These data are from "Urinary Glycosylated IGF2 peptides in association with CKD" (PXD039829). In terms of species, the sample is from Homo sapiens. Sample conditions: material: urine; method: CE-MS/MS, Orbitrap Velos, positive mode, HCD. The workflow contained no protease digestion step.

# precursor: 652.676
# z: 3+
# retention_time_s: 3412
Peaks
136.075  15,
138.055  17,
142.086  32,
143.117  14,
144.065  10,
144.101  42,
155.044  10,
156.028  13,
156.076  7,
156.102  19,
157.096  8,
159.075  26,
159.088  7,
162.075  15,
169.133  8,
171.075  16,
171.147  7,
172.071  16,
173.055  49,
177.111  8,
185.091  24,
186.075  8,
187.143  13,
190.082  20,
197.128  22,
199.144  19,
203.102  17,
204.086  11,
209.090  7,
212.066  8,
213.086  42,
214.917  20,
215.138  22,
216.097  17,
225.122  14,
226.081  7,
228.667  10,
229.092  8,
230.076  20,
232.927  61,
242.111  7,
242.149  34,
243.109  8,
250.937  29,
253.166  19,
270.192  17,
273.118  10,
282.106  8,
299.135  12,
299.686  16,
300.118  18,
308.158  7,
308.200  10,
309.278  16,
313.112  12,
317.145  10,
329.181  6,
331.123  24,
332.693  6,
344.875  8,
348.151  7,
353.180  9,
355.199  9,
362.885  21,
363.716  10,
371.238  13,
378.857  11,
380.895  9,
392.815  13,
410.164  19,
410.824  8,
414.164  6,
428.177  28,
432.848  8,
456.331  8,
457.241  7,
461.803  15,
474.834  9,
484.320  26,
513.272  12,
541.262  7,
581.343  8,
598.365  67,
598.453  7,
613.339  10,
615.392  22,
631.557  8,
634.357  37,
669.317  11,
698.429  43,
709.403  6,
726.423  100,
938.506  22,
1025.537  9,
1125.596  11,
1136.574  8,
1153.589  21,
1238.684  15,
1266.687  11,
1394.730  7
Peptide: LRTLNQPDSQLQLTTGNG
Probability: 0.99
Other contenders: nothing close
PTMs: none | Molecular formula: C81H138N26O30 | Matched intensity: 42% | Bond coverage: 12 of 17 | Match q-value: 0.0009 | Source protein: Alpha-1-antitrypsin (SERPINA1, P01009) | Residues: 124-141 | Protein's organism: Homo sapiens | Precursor neutral mass: 1955.006 Da | Order taken from the database: L1-R2, P7-D8, L13-T14, T15-G16, N17-G18
Assigned peaks: y2-H2O at 172.071, y2-NH3 at 173.055, y2 at 190.082, y3-H2O at 229.092, y3-NH3 at 230.076, b2-NH3 at 253.166, b2 at 270.192, internal TGN at 273.118, internal PDS-H2O at 282.106, b5++ at 299.686, internal PDS at 300.118, internal TLN at 329.181, y4-NH3 at 331.123, y4 at 348.151, b6-NH3++ at 355.199, b6++ at 363.716, b3 at 371.238, internal QPDS at 428.177, a4 at 456.331, internal TLNQ at 457.241, b4 at 484.320, b9++ at 513.272, internal PDSQL at 541.262, b5-NH3 at 581.343, b5 at 598.365, internal PDSQLQ at 669.317, a6 at 698.429, b6-NH3 at 709.403, b6 at 726.423, b8 at 938.506, b9 at 1025.537, a10 at 1125.596, b10-NH3 at 1136.574, b10 at 1153.589, a11 at 1238.684, b11 at 1266.687, b12 at 1394.730